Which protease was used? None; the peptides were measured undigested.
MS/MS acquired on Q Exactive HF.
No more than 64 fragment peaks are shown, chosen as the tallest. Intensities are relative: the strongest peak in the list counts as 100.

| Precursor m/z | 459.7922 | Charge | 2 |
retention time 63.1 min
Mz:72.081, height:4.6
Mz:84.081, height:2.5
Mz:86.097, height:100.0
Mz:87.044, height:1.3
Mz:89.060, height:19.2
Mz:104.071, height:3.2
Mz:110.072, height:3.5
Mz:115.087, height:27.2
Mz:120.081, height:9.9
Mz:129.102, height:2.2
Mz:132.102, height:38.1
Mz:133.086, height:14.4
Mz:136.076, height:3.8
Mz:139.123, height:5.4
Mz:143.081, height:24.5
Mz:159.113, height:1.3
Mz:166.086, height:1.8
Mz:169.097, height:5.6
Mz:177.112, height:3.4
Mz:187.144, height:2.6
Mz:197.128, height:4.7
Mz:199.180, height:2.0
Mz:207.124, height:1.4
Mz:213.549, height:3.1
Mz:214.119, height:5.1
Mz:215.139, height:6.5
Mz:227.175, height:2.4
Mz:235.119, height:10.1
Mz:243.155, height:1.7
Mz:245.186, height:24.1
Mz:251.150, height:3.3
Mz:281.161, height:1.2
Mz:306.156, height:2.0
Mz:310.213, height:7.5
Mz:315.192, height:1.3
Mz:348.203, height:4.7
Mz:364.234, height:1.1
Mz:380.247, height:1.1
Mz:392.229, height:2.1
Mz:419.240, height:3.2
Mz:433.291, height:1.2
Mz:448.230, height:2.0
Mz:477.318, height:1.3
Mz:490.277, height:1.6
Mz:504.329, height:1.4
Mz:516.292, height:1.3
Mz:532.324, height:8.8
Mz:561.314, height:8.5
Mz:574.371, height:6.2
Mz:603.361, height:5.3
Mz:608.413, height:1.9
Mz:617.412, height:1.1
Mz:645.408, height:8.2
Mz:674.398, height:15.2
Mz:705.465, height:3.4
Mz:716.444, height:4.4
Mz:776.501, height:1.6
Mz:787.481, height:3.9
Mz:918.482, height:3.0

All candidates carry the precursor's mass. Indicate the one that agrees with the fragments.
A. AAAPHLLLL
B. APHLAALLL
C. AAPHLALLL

AAAPHLLLL, labeled A. For the b and y ions, the match counts are 12 for A, 10 for B and 9 for C.

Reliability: confident, 99%
Interpreted peaks: 86.097 imm L/I, 110.072 imm H, 115.087 a2, 132.102 y1, 143.081 b2, 169.097 AP internal, 207.124 PH-CO internal, 214.119 b3, 227.175 y2-H2O, 235.119 PH internal, 245.186 y2, 251.150 HL internal, 281.161 b6^2, 306.156 APH internal, 348.203 PHL internal, 364.234 HLL internal, 419.240 APHL internal, 448.230 b5, 477.318 HLLL internal, 561.314 b6, 574.371 PHLLL internal, 608.413 y5, 674.398 b7, 705.465 y6, 776.501 y7, 787.481 b8